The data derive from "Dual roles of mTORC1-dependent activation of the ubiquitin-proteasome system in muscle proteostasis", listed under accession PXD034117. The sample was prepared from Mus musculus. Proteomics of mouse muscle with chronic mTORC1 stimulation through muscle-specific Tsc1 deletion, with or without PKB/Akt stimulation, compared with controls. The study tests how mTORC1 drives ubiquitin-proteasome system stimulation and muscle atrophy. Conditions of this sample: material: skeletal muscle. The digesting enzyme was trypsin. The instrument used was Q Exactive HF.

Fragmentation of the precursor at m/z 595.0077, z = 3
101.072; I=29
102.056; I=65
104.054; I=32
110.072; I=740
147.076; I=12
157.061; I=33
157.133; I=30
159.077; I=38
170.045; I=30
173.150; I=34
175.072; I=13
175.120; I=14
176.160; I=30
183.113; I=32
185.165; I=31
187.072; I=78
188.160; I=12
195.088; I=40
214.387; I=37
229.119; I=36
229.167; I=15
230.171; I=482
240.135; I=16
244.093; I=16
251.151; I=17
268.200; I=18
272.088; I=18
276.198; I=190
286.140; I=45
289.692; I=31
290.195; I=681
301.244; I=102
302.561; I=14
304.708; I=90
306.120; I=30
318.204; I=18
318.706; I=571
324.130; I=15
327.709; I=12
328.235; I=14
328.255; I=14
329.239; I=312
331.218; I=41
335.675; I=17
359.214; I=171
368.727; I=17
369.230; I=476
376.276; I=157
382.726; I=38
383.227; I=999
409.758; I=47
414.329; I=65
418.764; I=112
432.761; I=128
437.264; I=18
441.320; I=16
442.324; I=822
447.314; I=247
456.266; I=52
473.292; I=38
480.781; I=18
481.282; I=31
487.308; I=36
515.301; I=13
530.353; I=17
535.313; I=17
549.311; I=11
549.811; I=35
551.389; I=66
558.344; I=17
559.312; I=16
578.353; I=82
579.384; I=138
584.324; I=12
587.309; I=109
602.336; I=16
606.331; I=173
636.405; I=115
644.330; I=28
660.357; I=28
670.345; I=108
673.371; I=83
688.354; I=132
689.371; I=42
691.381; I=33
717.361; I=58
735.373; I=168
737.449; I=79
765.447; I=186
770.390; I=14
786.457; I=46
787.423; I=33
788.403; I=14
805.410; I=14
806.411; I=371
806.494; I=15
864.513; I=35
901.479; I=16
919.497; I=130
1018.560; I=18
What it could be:
#1 (tmt)-VLHGEVIAEK(tmt)DD: secure, 99%
Modifications: a TMT 6/10/11-plex tag on the N-terminus and a TMT 6/10/11-plex tag on K10
Calculated monoisotopic mass: 1781.9929 Da
Matched intensity: 69%
Backbone bonds with an ion: 9 of 11
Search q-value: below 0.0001
Residues the ladder does not order: K10-D12
Fragment matches:
102.06: imm(E)
110.07: imm(H)
159.08: int GE-28
187.07: int GE
195.09: int HG
229.12: int EV
230.17: cleaved tag
251.15: int LH
286.14: int GEV
290.20: b3^2
301.24: a1
306.12: int HGE-18
318.71: b4^2
324.13: int HGE
329.24: b1
383.23: b5^2
414.33: a2
432.76: b6^2
442.32: b2
473.29: int K(tmt)D
487.31: int EK(tmt)
551.39: a3
558.34: int AEK(tmt)
579.38: b3
584.32: int EK(tmt)D-18
602.34: int EK(tmt)D
606.33: y3
636.41: b4
673.37: int AEK(tmt)D
717.36: y4-18
735.37: y4
737.45: a5
765.45: b5
788.40: y5-18
806.41: y5
864.51: b6
901.48: y6-18
919.50: y6
1018.56: y7
Probable co-eluting peptide: (tmt)-EPMTVSSDQMAK(tmt) (3+), giving y1 376.28, y2 447.31, b2 456.27, y3 578.35, b3 587.31, b4 688.35, b5 787.42